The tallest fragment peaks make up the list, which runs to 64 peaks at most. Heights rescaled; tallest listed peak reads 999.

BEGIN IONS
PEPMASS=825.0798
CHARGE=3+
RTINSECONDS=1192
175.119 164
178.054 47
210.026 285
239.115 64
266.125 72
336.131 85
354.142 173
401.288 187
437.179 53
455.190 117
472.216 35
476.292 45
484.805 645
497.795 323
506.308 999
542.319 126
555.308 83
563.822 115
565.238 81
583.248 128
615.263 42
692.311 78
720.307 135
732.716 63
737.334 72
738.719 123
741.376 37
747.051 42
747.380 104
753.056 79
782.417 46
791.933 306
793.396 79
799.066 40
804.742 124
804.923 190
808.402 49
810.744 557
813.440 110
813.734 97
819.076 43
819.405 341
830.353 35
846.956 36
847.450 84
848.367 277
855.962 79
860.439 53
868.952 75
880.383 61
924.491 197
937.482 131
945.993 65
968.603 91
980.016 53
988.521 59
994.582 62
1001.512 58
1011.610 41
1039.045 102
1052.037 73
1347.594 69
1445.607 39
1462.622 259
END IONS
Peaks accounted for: 175.12 -> y1, 401.29 -> y3, 1011.61 -> y8, 506.31 -> y8(2+), 563.82 -> y9(2+), 813.44 -> y14(2+), 945.99 -> y16(2+), 753.06 -> y19(3+), 354.14 -> b3, 455.19 -> b4, 583.25 -> b5, 720.31 -> b6, 848.37 -> b7, 1347.59 -> b12, 1462.62 -> b13, 994.58 -> y8-NH3, 497.80 -> y8-NH3(2+), 555.31 -> y9-NH3(2+), 804.92 -> y14-NH3(2+), 868.95 -> y15-NH3(2+), 937.48 -> y16-NH3(2+), 1001.51 -> y17-NH3(2+), 1052.04 -> y18-NH3(2+), 336.13 -> b3-H2O, 437.18 -> b4-H2O, 565.24 -> b5-H2O, 830.35 -> b7-H2O, 1445.61 -> b13-NH3, 692.31 -> a6, 819.08 -> parent-H2O(3+), 819.41 -> parent-NH3(3+), 239.12 -> internal HT, 266.13 -> internal QH, 615.26 -> internal PTVSDD
Candidate: SEHTQHQPTVSDDPK[Carbamyl]ARDLLR, 35%
Observed mass: 2472.218 Da

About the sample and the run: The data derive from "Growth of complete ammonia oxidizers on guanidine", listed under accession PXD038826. Sample organism: Candidatus Nitrospira inopinata. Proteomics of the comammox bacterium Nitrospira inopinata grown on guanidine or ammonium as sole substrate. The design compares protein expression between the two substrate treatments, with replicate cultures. Enzyme: trypsin. The spectra come from Q Exactive HF, and fragmentation was by HCD.